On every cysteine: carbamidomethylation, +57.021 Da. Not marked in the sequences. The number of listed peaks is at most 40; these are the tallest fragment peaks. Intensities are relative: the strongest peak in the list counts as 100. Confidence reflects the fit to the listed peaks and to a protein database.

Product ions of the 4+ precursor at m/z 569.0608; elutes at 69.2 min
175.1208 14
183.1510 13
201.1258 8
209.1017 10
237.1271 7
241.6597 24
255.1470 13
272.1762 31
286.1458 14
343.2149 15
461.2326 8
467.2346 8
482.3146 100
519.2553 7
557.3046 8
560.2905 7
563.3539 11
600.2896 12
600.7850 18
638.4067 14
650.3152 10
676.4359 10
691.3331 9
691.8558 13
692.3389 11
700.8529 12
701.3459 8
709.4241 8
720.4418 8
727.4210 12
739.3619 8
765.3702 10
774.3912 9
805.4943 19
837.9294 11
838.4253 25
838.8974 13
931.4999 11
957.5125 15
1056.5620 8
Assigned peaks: 175.1208 [y1+], 201.1258 [int TV], 241.6597 [y4++], 255.1470 [y2-NH3+], 272.1762 [y2+], 286.1458 [int EGV], 482.3146 [y4+], 600.2896 [b11-H2O++], 600.7850 [b11-NH3++], 638.4067 [y6+], 650.3152 [b12-NH3++], 700.8529 [b13-NH3++], 774.3912 [b14-NH3++], 837.9294 [b16-H2O++]
Proposed sequence: QPTMEGVHTVHVTFAGVPIPR
Confidence: 90%
Other possibilities: none close
Precursor error: +15.6 ppm; Backbone bonds with an ion: 4 of 20; From protein: Filamin-A (FLNA, P21333); Taxon: Homo sapiens; Observed mass: 2272.214 Da; Order not shown by the fragments: Q1-A15, G16-V17, P18-I19

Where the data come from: Organism of origin: Homo sapiens. Conditions of this sample: strain: HK-2; material: cells; treatment: sodium oxalate. Protease used: trypsin. The mass spectrometer used was Q Exactive, with HCD as the fragmentation method.